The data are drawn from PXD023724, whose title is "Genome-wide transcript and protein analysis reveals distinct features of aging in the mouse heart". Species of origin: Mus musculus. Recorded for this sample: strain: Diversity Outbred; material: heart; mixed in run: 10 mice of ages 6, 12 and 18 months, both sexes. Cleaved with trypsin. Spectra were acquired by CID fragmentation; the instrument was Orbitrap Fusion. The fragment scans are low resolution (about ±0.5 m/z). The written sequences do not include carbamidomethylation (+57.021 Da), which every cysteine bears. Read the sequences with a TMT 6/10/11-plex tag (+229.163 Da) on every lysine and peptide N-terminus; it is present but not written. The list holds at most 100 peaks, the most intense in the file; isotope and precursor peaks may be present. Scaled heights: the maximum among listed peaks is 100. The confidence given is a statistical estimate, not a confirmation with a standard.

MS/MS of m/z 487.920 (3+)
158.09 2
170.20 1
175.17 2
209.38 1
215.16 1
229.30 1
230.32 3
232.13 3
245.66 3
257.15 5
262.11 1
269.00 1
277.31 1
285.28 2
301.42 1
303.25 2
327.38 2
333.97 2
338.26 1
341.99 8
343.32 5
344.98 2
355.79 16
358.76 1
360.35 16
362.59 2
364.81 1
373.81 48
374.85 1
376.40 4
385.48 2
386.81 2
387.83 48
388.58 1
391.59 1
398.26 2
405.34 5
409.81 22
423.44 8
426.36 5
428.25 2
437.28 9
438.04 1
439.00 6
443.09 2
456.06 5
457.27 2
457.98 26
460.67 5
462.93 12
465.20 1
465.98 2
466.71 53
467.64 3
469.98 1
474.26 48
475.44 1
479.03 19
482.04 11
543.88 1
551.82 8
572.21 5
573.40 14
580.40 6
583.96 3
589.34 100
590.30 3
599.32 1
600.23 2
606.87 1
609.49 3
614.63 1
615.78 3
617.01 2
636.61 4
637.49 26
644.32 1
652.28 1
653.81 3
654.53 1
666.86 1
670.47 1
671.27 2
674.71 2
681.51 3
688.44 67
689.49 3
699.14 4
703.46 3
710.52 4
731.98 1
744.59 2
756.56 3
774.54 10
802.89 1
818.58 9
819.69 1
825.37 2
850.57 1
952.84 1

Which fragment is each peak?
y3 = 303.25 | y4 = 360.35 | y5 = 474.26 | y6 = 589.34 | y7 = 688.44 | b1 = 343.32 | b3 = 637.49 | b4 = 774.54 | b4²⁺ = 387.83 | b5²⁺ = 437.28 | b8²⁺ = 580.40 | y3-H2O = 285.28 | b4-H2O = 756.56 | a3 = 609.49 | prec-H2O³⁺ = 482.04 | y5 isotope = 475.44 | y6 isotope = 590.30 | y7 isotope = 689.49

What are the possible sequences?
#1 LM[+15.9949]FHVDNGAGR, 0.99

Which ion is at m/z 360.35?
The peak at m/z 360.35 is the ion y4, which here means the last 4 residues (GAGR), charge 1+.